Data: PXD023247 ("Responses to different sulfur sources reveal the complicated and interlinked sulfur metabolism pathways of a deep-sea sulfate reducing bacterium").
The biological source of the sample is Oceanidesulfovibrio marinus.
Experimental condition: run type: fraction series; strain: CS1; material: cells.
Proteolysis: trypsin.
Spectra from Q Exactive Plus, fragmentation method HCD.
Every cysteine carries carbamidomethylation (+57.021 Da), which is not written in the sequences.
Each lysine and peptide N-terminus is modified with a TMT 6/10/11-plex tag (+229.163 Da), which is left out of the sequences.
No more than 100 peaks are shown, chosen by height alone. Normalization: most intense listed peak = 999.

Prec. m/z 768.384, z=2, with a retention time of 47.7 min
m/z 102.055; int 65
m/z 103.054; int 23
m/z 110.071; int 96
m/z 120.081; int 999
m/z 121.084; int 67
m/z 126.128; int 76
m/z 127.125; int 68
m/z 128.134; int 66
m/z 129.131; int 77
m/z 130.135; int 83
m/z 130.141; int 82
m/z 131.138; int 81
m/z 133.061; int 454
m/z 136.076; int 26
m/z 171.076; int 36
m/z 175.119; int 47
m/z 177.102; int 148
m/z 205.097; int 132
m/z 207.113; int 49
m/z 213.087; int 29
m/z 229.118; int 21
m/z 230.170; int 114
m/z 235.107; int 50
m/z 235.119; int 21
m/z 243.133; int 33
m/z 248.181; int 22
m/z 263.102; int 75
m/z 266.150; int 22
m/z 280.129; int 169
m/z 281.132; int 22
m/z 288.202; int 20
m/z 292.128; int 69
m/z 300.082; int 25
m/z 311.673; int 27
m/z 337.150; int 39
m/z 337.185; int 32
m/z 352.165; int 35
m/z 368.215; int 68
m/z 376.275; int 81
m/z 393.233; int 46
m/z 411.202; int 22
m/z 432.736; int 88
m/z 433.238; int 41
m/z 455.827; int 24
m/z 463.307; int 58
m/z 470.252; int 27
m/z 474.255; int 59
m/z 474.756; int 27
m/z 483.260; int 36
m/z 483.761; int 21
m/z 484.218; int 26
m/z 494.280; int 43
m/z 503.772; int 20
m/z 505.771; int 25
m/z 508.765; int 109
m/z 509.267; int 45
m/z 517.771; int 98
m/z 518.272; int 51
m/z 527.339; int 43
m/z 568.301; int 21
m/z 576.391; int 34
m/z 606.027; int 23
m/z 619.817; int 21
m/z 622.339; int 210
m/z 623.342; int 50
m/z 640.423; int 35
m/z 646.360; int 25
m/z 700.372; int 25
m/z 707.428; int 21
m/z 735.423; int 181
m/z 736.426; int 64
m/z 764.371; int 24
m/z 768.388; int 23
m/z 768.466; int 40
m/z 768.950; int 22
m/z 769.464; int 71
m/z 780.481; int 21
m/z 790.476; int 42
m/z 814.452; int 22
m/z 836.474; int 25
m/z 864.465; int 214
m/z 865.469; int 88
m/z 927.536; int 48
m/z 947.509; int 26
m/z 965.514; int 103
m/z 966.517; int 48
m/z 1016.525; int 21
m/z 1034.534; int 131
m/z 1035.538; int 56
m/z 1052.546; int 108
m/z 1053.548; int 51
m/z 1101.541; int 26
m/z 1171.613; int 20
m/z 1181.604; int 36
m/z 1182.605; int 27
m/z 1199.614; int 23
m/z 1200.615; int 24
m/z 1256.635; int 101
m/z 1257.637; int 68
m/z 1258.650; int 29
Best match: YTQLETSFGFN, very strong, 99%
Modifications: only the fixed ones
Monoisotopic mass: 1534.7507 Da
Bonds covered: 10 of 10
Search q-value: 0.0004
Protein match: DNA gyrase subunit A (gyrA, A0A6P1ZJT4)
Observed mass: 1534.753 Da
Order not fixed by the main ion series: none
Fragment ions: 102.055 = Imm-E; 120.081 = Imm-F; 121.084 = Imm-F M+1; 126.128 = reporter; 127.125 = reporter; 128.134 = reporter; 129.131 = reporter; 130.135 = reporter; 130.141 = reporter; 131.138 = reporter; 133.061 = y1; 136.076 = Imm-Y; 177.102 = int(FG-CO); 205.097 = int(FG); 207.113 = int(SF-CO); 230.170 = tag ion; 235.107 = int(SF); 243.133 = int(LE); 263.102 = y2-NH3; 280.129 = y2; 281.132 = y2 M+1; 292.128 = int(SFG); 337.150 = y3; 352.165 = int(FGF); 393.233 = b1; 484.218 = y4; 494.280 = b2; 622.339 = b3; 623.342 = b3 M+1; 707.428 = a4; 735.423 = b4; 736.426 = b4 M+1; 836.474 = a5; 864.465 = b5; 865.469 = b5 M+1; 947.509 = b6-H2O; 965.514 = b6; 966.517 = b6 M+1; 1034.534 = b7-H2O; 1035.538 = b7-H2O M+1; 1052.546 = b7; 1053.548 = b7 M+1; 1171.613 = a8; 1181.604 = b8-H2O; 1182.605 = b8-H2O M+1; 1199.614 = b8; 1200.615 = b8 M+1; 1256.635 = b9; 1257.637 = b9 M+1; 1258.650 = b9 M+2